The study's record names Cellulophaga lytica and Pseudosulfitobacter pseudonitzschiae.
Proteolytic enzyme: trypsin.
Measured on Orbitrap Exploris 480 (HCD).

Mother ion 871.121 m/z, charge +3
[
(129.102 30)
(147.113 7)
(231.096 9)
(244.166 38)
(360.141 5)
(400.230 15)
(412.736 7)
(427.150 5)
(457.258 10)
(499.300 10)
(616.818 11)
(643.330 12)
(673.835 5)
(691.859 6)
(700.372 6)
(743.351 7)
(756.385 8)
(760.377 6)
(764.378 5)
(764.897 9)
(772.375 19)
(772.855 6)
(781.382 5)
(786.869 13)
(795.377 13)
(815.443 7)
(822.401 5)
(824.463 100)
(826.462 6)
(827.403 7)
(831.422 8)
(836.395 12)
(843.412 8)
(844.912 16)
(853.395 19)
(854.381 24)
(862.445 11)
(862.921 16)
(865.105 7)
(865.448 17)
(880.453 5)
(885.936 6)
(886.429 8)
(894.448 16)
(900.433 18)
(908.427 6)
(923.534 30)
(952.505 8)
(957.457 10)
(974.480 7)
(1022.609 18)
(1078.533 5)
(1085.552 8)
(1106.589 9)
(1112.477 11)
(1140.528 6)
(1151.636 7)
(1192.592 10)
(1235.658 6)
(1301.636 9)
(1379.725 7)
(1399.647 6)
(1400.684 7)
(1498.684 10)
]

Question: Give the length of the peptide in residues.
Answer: It has 23 residues.

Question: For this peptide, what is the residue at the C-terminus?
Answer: Arginine, symbol R.

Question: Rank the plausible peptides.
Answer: RSAAAWEQGKFNNEVVPVEVPQR
How sure: 99%

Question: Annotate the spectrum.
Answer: 400.230 = y3+ +PQR | 499.300 = y4+ +V | 824.463 = y7+ +PVE | 412.736 = y7++ | 923.534 = y8+ +V | 1022.609 = y9+ +V | 1151.636 = y10+ +E | 1379.725 = y12+ +NN | 457.258 = b5+ | 643.330 = b6+ +W | 772.375 = b7+ +E | 900.433 = b8+ +Q | 957.457 = b9+ +G | 1085.552 = b10+ +K | 616.818 = b11++ +F | 673.835 = b12++ +N | 795.377 = b14++ +NE | 844.912 = b15++ +V | 894.448 = b16++ +V | 786.869 = b14-NH3++ | 836.395 = b15-NH3++ | 885.936 = b16-NH3++ | 865.448 = precursor-NH3+++